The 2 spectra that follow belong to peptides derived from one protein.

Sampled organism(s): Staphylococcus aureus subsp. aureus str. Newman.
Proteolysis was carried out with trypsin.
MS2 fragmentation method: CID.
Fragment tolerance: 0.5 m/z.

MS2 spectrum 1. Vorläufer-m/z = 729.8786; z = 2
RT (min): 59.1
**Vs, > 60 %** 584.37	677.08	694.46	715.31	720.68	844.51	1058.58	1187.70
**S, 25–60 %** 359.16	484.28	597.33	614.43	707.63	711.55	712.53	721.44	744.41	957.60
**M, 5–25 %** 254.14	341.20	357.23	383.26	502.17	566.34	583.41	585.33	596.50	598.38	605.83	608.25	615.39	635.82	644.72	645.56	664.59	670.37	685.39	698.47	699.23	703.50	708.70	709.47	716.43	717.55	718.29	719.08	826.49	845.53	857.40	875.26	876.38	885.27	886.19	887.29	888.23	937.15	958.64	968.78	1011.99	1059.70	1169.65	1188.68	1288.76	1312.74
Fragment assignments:
- 359.16: y3 +PDK
- 584.37: y5 +PK
- 715.31: y6 +M
- 844.51: y7 +E
- 957.60: y8 +L
- 1058.58: y9 +T
- 1187.70: y10 +E
- 1288.76: y11 +T
- 502.17: b4
- 744.41: b6 +LE
- 875.26: b7 +M
- 1312.74: b11
- 341.20: y3-H2O
- 566.34: y5-H2O
- 698.47: y6-NH3
- 826.49: y7-H2O
- 254.14: b2-H2O
- 383.26: b3-H2O
- 484.28: b4-H2O
- 597.33: b5-H2O
- 857.40: b7-H2O
- 1169.65: y10-H2O or a10
- 720.68: precursor-H2O²⁺
- 585.33: y5+i
- 598.38: b5-H2O+i
- 716.43: y6+i
- 845.53: y7+i
- 958.64: y8+i
- 1059.70: y9+i
- 1188.68: y10+i
Proposed sequence: [Carbamidomethyl]-LTETLEMPKPDK (prob. 85%)

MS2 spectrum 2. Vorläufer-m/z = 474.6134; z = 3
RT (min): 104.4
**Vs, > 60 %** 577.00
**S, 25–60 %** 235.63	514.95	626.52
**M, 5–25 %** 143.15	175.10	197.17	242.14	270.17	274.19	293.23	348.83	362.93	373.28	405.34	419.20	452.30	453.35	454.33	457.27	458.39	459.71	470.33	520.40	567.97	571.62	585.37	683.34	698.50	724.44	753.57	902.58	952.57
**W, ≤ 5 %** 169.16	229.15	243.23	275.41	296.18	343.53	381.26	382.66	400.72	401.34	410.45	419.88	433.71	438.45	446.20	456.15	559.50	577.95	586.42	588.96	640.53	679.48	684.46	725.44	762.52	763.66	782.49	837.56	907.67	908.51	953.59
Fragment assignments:
- 175.10: y1 +R
- 274.19: y2 +V
- 373.28: y3 +V
- 470.33: y4 +P
- 235.63: y4²⁺
- 585.37: y5 +D
- 293.23: y5²⁺
- 698.50: y6 +L
- 902.58: y8 +GF
- 577.00: y10²⁺ +IH
- 626.52: y11²⁺ +V
- 270.17: b2 +[Carbamidomethyl]-LV
- 724.44: b6
- 362.93: b6²⁺
- 837.56: b7 +L
- 952.57: b8 +D
- 453.35: y4-NH3
- 143.15: a1
- 242.14: a2
- 520.40: b4 or y9²⁺
- 586.42: y5+i
- 725.44: b6+i
- 953.59: b8+i
Proposed sequence: [Carbamidomethyl]-LVIHGFLDPVVR (prob. 90%)

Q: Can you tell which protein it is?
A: FeS assembly protein SufD (sufD, A0A0H3KFA1).

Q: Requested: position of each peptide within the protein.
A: LTETLEMPKPDK (36-47), LVIHGFLDPVVR (403-414).

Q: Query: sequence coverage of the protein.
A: The peptides cover 24 of the 435 residues, i.e. 6%.